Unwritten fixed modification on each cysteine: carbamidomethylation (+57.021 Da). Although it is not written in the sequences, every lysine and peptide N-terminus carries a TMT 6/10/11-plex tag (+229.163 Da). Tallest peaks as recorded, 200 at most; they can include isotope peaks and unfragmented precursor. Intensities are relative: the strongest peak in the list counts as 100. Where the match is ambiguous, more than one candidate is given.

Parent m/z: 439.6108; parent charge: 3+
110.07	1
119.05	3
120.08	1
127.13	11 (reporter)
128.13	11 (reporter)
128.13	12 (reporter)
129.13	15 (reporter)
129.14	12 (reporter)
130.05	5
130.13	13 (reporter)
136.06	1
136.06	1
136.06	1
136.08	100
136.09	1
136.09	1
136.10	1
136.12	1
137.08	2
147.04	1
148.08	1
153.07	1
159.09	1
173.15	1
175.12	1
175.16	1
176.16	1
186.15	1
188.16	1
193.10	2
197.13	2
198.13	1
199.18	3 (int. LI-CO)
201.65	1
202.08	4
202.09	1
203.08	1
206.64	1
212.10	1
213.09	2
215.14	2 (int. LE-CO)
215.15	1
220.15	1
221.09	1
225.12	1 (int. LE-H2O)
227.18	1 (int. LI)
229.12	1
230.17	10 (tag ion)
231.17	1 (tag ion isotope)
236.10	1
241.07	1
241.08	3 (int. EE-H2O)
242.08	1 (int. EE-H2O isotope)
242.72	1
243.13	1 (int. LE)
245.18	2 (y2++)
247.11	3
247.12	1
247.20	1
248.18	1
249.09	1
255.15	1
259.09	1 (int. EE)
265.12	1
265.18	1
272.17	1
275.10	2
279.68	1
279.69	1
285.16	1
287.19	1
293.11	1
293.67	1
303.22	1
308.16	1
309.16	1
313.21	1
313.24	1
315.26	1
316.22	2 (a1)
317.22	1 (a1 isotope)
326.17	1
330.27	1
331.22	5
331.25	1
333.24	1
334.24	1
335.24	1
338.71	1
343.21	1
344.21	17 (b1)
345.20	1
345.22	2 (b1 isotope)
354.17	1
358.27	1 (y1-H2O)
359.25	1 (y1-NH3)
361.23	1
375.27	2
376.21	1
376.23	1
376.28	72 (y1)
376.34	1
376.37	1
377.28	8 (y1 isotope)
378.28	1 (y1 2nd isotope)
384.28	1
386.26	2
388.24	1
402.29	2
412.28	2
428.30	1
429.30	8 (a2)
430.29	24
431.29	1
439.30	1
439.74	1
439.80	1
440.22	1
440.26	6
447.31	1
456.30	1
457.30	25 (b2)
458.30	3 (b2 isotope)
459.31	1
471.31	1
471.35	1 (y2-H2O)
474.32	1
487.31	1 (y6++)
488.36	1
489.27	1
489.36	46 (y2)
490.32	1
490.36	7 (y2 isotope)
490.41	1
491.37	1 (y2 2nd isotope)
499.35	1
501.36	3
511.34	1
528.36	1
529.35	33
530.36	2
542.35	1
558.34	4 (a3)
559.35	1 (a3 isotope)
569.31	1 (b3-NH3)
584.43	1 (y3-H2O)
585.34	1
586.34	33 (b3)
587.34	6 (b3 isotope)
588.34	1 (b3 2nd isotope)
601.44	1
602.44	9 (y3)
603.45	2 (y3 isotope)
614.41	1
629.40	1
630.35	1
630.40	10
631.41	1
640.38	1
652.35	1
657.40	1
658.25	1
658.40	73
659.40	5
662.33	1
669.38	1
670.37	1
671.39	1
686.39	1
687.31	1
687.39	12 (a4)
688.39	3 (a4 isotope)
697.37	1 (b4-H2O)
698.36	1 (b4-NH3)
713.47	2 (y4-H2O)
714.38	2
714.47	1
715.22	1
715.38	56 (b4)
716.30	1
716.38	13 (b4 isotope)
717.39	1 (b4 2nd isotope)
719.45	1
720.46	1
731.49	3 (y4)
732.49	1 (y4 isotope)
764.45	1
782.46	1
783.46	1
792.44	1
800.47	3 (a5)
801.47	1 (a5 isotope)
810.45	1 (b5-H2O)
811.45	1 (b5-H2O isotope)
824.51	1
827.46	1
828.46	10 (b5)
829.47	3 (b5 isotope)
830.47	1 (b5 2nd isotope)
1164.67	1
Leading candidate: NLEELIK
Confidence: 0.25
Alternatives: NIEELIK (confidence 0.25); NLEEIIK (confidence 0.25); NIEELLK (confidence 0.25)
Precursor neutral mass: 1315.811 Da

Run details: Sample origin: Chryseobacterium sp. P567. enzyme=trypsin. The mass spectrometer used was Orbitrap Exploris 480, with HCD as the fragmentation method.